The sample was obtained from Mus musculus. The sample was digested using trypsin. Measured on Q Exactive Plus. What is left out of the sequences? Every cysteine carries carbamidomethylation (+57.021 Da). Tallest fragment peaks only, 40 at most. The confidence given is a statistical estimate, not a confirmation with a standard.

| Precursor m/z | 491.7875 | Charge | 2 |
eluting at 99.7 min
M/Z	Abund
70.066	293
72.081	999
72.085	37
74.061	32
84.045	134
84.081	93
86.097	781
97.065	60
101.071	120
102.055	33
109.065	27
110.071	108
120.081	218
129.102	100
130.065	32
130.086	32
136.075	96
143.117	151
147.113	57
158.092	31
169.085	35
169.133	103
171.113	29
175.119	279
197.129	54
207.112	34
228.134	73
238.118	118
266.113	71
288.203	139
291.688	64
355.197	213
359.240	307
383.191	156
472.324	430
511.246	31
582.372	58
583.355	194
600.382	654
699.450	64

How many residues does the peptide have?
Its length is 9 residues.

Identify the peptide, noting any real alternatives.
1. (-17.03)-QTAVQLALR (prob. 99%)

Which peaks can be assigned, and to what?
72.081: immonium V, 74.061: immonium T, 84.045: a1, 86.097: immonium L/I, 101.071: immonium Q, 143.117: internal AV-CO, 158.092: y1-NH3, 171.113: internal AV, 175.119: y1, 228.134: internal VQ, 266.113: b3-H2O, 288.203: y2, 355.197: a4, 359.240: y3, 383.191: b4, 472.324: y4, 511.246: b5, 583.355: y5-NH3, 600.382: y5, 699.450: y6